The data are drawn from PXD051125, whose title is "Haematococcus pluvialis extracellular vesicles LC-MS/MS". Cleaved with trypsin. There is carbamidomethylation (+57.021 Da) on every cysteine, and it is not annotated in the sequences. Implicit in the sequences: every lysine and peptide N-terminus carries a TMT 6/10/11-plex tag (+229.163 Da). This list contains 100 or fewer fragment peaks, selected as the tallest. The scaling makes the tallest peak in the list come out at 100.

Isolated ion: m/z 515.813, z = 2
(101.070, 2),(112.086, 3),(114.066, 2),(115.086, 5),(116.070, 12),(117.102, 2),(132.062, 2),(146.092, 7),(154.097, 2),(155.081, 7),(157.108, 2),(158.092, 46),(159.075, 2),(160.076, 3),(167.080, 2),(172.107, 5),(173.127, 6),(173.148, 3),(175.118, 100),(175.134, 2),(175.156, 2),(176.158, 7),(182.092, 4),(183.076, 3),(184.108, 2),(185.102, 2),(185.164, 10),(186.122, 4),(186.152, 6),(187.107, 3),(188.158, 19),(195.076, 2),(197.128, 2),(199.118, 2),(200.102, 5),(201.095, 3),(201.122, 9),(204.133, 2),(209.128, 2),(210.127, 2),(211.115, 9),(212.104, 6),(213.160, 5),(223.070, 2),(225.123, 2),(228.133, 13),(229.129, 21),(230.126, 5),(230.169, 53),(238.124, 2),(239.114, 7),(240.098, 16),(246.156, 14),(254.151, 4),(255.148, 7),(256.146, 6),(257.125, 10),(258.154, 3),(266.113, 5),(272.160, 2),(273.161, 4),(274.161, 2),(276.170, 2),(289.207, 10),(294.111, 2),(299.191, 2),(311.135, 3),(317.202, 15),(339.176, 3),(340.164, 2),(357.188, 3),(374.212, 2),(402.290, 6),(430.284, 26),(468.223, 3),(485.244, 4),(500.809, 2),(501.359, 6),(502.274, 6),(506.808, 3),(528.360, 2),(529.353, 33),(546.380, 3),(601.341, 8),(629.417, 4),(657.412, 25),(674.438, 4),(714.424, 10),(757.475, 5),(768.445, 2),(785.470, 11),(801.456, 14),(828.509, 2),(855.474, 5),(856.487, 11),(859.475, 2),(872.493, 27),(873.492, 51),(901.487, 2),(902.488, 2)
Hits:
1. SLVQQAR	high
Chemical formula: C41[13C]4H80N13[15N]O13; Intensity explained: 56%; Bonds covered: 6 of 6; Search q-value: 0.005; Residues the ladder does not order: none
Fragment assignments:
175.118	y1 +R
246.156	y2 +A
374.212	y3 +Q
502.274	y4 +Q
601.341	y5 +V
714.424	y6 +L
317.202	b1 +S
430.284	b2 +L
529.353	b3 +V
657.412	b4 +Q
785.470	b5 +Q
157.108	y1-18
158.092	y1-17
229.129	y2-17
357.188	y3-17
485.244	y4-17
768.445	b5-17
289.207	a1
402.290	a2
501.359	a3
629.417	a4
757.475	a5
506.808	precursor-18^2
172.107	internal QA-28
185.164	internal LV-28
200.102	internal QA
213.160	internal LV
228.133	internal VQ
257.125	internal QQ
101.070	immonium Q
112.086	immonium R-17
230.169	tag ion